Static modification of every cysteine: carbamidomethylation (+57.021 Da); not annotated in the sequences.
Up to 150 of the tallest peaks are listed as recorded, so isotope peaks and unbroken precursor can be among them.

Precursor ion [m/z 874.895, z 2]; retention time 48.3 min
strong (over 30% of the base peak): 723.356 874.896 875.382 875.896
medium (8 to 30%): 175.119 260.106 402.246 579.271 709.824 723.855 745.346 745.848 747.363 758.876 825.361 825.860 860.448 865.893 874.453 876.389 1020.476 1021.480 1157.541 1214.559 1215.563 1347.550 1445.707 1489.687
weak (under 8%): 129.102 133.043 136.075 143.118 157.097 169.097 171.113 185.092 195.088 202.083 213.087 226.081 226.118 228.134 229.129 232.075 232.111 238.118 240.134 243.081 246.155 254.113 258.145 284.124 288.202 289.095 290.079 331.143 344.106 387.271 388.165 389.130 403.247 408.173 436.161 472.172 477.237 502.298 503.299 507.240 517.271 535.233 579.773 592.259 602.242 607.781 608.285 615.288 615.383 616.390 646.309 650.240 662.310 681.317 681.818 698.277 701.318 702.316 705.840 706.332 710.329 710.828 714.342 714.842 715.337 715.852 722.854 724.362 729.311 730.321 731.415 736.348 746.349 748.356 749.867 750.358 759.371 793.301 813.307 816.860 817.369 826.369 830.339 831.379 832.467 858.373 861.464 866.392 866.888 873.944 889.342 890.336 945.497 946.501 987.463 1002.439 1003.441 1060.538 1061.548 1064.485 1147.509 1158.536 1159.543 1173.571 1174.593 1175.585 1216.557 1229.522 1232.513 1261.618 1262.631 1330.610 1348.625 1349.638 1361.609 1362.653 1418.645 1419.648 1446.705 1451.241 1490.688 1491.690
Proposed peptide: VCAGFGHCITEDGVAR
Match probability: 0.99
Lower-ranked matches: none found
Modified residues: only the fixed ones | Molecular formula: C72H113N23O24S2 | Intensity explained: 57% | Backbone bonds with an ion: 14 of 15 | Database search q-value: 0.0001 | Precursor neutral mass: 1747.775 Da | Residues whose order the peaks leave open: G13-V14
Fragment ions: 129.102 [int GV-CO], 133.043 [Imm-C(cam)], 143.118 [int VA-CO], 157.097 [int GV], 171.113 [int VA], 175.119 [y1], 195.088 [int GH], 228.134 [int GVA], 229.129 [y2-NH3], 232.075 [int CA], 232.111 [a2], 246.155 [y2], 260.106 [b2], 289.095 [int CAG], 331.143 [b3], 388.165 [b4], 402.246 [y4], 403.247 [y4 iso1], 436.161 [int CAGF], 507.240 [a5], 517.271 [y5], 535.233 [b5], 579.271 [y10^2], 579.773 [y10^2 iso1], 592.259 [b6], 607.781 [y11^2], 608.285 [y11^2 iso1], 646.309 [y6], 681.317 [y12^2], 681.818 [y12^2 iso1], 701.318 [y13-NH3^2], 709.824 [y13^2], 710.329 [y13^2 iso1], 710.828 [y13^2 iso2], 729.311 [b7], 730.321 [b7 iso1], 736.348 [y14-H2O^2], 745.346 [y14^2], 745.848 [y14^2 iso1], 746.349 [y14^2 iso2], 747.363 [y7], 825.361 [y15^2], 825.860 [y15^2 iso1], 826.369 [y15^2 iso2], 860.448 [y8], 865.893 [precursor-H2O^2], 866.392 [precursor-H2O^2 iso1], 866.888 [precursor-H2O^2 iso2], 874.896 [precursor^2], 889.342 [b8], 1002.439 [b9], 1003.441 [b9 iso1], 1020.476 [y9], 1021.480 [y9 iso1], 1157.541 [y10], 1158.536 [y10 iso1], 1159.543 [y10 iso2], 1214.559 [y11], 1215.563 [y11 iso1], 1216.557 [y11 iso2], 1232.513 [b11], 1347.550 [b12], 1418.645 [y13], 1419.648 [y13 iso1], 1489.687 [y14], 1490.688 [y14 iso1], 1491.690 [y14 iso2]
Likely interfering peptide: ETAPSSNNNTDIDVIR/2 at m/z 873.42, with 288.202 [y2], 387.271 [y3], 502.298 [y4], 615.383 [y5], 945.497 [y8]

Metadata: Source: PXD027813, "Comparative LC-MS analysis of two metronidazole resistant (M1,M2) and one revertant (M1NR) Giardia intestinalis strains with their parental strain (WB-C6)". The sample comes from Giardia lamblia ATCC 50803. Enzyme used for proteolysis: trypsin. Data were collected with HCD fragmentation on Q Exactive Plus.